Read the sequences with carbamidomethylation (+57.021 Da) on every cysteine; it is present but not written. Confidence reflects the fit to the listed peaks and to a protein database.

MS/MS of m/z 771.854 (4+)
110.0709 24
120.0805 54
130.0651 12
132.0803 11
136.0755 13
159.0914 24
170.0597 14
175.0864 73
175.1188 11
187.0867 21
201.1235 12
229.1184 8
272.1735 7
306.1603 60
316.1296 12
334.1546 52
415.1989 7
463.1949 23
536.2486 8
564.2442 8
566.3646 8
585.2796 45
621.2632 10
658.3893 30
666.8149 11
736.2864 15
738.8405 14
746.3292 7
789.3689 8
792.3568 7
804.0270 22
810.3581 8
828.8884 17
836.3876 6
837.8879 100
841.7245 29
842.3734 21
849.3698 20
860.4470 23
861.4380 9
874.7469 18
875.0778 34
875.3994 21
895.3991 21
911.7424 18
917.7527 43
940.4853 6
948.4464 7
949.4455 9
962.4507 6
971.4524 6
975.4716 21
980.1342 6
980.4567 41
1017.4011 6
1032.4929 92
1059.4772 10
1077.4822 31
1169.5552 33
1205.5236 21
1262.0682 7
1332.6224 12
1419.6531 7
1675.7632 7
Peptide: FWEVIS(-18.01)DEHGIDPTGSYHGDSDLQLER
Probability correct: 40%
Also possible: FWEVISD(-18.01)EHGIDPTGSYHGDSDLQLER (30%); FWEVISDE(-18.01)HGIDPTGSYHGDSDLQLER (20%)
Assignments (first sequence): imm(H) = 110.07; imm(F) = 120.08; imm(Y) = 136.08; imm(W) = 159.09; y1 = 175.12; int(EV-28) = 201.12; int(EV) = 229.12; a2 = 306.16; int(WE) = 316.13; b2 = 334.15; int(WEV) = 415.20; b3 = 463.19; y10(2+) = 585.28; y5 = 658.39; y11(2+) = 666.81; y13(2+) = 738.84; y14(2+) = 789.37; y22(3+) = 804.03; y15-18(2+) = 828.89; y15(2+) = 837.89; y23(3+) = 841.72; y7 = 860.45; y24(3+) = 874.75; y24(3+)+i = 875.08; y16(2+) = 895.40; y25(3+) = 917.75; y18-18(2+) = 971.45; y8 = 975.47; y18(2+) = 980.46; y9 = 1032.49; y10 = 1169.56; y22(2+) = 1205.52; y23(2+) = 1262.07; y11 = 1332.62; y12 = 1419.65

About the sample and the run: This one is from Rattus norvegicus. Proteins were cut into peptides with trypsin. Setup: Orbitrap Exploris 480, HCD.